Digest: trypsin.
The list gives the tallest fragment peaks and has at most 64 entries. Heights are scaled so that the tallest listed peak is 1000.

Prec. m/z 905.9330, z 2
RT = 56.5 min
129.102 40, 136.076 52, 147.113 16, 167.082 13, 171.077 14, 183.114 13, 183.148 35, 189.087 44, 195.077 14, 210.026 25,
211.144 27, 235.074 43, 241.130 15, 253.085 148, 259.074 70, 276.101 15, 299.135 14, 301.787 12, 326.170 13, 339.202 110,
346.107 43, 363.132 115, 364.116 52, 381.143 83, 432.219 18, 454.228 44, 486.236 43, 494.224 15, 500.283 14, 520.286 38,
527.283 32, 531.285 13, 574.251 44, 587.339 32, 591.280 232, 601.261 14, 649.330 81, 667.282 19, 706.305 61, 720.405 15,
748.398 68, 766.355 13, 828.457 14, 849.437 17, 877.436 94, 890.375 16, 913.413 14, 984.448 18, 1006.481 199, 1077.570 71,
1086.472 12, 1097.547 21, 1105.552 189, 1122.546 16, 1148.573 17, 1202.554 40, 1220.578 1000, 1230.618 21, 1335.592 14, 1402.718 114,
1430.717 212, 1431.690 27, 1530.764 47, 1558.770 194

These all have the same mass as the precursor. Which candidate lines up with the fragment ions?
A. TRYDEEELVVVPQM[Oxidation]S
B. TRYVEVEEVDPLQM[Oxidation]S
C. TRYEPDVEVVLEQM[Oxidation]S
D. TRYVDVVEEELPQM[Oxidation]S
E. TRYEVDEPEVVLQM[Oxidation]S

Answer: B (TRYVEVEEVDPLQM[Oxidation]S). Ion types: b and y; matched: 4 for A, 14 for B, 4 for C, 7 for D and 6 for E.

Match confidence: confident, 99%
What each peak is: 136.076 is imm Y, 183.148 is internal PL-CO, 189.087 is y2-CH4SO+, 211.144 is internal PL, 235.074 is y2-H2O+, 241.130 is b2-NH3+, 253.085 is y2+, 276.101 is internal QM[Oxidation], 326.170 is internal DPL, 339.202 is internal PLQ, 363.132 is y3-H2O+, 364.116 is y3-NH3+, 381.143 is y3+, 454.228 is internal DPLQ, 486.236 is internal PLQM[Oxidation], 494.224 is y4+, 520.286 is b4+, 527.283 is y5-CH4SO+, 574.251 is y5-NH3+, 591.280 is y5+, 649.330 is b5+, 706.305 is y6+, 720.405 is a6+, 748.398 is b6+, 877.436 is b7+, 1006.481 is b8+, 1105.552 is b9+, 1220.578 is b10+, 1402.718 is a12+, 1430.717 is b12+, 1558.770 is b13+